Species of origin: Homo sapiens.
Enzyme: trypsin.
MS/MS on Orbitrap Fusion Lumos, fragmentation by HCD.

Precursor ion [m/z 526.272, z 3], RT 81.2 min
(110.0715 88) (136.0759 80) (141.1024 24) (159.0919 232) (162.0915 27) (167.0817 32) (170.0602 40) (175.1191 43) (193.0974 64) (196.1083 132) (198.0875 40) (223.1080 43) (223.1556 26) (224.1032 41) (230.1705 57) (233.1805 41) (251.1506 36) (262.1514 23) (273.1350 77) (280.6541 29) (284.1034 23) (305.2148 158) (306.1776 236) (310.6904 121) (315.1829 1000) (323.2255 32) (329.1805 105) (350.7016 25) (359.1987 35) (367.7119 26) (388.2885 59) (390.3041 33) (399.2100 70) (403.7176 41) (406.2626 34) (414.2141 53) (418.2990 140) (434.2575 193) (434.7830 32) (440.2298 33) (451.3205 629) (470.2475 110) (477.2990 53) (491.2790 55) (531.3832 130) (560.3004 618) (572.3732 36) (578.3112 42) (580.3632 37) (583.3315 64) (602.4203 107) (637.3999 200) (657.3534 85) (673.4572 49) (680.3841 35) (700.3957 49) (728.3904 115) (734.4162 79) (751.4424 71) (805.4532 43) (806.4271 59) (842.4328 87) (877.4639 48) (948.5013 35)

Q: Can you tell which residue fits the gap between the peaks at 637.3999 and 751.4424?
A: The gap amounts to 114.0425; the matching residue is asparagine (N) at residue mass 114.0429.

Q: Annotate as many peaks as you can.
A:
- 451.3205: y1 +K[TMTpro]
- 637.3999: y2 +W
- 751.4424: y3 +N
- 434.2575: b1 +[TMTpro]-E
- 491.2790: b2 +G
- 310.6904: y2-NH3++
- 734.4162: y3-NH3
- 367.7119: y3-NH3++
- 805.4532: y4-NH3
- 560.3004: b3-H3PO4
- 657.3534: b4-H3PO4
- 728.3904: b5-H3PO4
- 842.4328: b6-H3PO4
- 406.2626: a1
- 159.0919: W immonium
- 305.2148: whole tag

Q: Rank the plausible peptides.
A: [TMTpro]-EGS[Phospho]PANWK[TMTpro]
Assignment confidence: very high

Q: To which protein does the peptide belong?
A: Actin-like protein 6A (ACTL6A, O96019), residues 231 to 238.

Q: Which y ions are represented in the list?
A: y1, y2 and y3.

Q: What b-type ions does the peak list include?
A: b1 and b2.